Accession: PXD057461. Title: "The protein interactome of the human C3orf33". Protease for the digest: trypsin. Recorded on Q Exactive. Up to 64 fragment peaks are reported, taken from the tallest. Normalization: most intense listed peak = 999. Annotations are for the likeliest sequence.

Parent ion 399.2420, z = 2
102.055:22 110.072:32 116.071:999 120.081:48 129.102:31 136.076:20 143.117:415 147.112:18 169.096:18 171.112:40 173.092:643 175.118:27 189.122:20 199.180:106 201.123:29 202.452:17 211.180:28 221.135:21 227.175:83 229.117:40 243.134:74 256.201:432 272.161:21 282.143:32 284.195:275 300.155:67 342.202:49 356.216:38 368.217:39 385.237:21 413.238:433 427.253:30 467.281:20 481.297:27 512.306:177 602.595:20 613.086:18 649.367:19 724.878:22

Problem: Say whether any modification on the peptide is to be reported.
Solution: Modified: yes (carbamidomethylation on the N-terminus).

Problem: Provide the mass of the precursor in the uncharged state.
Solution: It comes to 796.469 Da, via (m/z − 1.00728) × 2.

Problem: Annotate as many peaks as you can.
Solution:
| m/z | ion |
|---|---|
| 116.071 | y1+ +P |
| 385.237 | y4+ +VAV |
| 171.112 | b1+ +[+57.0215]-L |
| 284.195 | b2+ +L |
| 413.238 | b3+ +E |
| 512.306 | b4+ +V |
| 143.117 | a1+ |
| 256.201 | a2+ |
| 201.123 | internal EV-CO |
| 229.117 | internal EV |
| 243.134 | internal LE |
| 282.143 | internal EVA-H2O |
| 300.155 | internal EVA |
| 342.202 | internal LEV |
| 102.055 | E immonium |

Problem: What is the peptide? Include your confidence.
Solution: [+57.0215]-LLEVAVP
P(correct): 90%

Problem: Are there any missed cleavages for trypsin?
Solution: None were missed.